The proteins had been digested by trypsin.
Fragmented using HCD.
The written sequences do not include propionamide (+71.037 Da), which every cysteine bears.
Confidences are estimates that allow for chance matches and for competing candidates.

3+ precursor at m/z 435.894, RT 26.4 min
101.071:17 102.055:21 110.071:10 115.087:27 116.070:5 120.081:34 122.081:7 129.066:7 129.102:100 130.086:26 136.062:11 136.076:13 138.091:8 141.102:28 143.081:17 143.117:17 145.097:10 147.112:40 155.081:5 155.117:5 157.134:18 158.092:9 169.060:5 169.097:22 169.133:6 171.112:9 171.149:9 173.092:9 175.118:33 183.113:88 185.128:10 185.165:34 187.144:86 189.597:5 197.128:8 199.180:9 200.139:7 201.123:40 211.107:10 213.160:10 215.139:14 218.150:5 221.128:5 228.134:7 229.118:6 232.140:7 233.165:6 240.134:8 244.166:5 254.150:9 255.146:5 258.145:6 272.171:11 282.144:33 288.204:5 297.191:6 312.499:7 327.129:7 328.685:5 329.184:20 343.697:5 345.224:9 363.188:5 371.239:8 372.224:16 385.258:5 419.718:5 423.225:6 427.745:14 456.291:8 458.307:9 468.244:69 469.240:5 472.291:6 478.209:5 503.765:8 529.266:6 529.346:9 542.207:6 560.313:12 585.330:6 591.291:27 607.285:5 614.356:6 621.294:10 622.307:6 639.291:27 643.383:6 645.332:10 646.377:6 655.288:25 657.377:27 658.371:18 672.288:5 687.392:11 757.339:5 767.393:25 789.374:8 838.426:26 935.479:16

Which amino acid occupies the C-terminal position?
Lysine, symbol K.

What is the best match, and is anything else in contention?
1. EVAAPAKSEFEK	99%

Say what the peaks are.
y1-H2O (129.10), b5 (468.24), y1 (147.11), a2 (201.12), immonium F (120.08), b3-H2O (282.14), y5 (639.29), y7 (838.43), y1-NH3 (130.09), y6 (767.39), a1 (102.06), y8 (935.48), b2-H2O (211.11), y5-H2O (621.29), y9^2 (503.77), int. AAP (240.13), y3 (423.23), y2-H2O (258.15), b2 (229.12), int. PAK (297.19), y7^2 (419.72)